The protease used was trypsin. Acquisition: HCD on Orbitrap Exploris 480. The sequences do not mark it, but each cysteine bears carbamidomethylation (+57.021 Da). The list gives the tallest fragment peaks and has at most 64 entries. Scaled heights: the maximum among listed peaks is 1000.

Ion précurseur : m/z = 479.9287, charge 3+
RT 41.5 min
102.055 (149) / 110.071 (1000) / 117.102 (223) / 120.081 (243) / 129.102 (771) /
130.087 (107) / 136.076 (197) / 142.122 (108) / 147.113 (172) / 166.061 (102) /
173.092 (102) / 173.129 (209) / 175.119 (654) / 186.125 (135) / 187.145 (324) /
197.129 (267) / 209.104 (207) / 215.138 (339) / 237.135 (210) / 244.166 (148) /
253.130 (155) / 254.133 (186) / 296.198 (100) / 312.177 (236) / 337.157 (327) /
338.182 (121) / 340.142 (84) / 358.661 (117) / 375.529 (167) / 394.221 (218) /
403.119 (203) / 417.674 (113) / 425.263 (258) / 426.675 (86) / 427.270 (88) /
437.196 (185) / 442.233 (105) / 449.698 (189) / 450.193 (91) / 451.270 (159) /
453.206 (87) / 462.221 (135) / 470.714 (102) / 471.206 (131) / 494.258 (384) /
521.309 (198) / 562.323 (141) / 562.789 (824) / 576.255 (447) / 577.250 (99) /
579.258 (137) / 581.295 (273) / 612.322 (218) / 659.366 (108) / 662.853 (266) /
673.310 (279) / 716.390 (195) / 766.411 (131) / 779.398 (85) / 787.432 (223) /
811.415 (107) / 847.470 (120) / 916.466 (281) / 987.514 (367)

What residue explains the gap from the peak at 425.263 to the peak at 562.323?
Spacing 137.060 -> histidine (H), residue mass 137.059.

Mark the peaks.
- y1 +R, 175.119
- y2 +H, 312.177
- y3 +L, 425.263
- y4 +H, 562.323
- y5 +P, 659.366
- y6 +G, 716.390
- y7 +A, 787.432
- y7++, 394.221
- y8 +E, 916.466
- y9 +A, 987.514
- y9++, 494.258
- y10++ +H, 562.789
- y10+++, 375.529
- y11++ +V, 612.322
- y12++ +T, 662.853
- y12+++, 442.233
- b2 +IT, 215.138
- b4 +VH, 451.270
- b8, 779.398
- b2-H2O, 197.129
- b3-H2O, 296.198
- a2, 187.145
- internal HA, 209.104
- internal VH, 237.135
- internal TVH, 338.182
- imm(E), 102.055
- imm(H), 110.071

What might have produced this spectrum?
ITVHAEAGPHLHR
Posterior probability: 99%
Could also be: none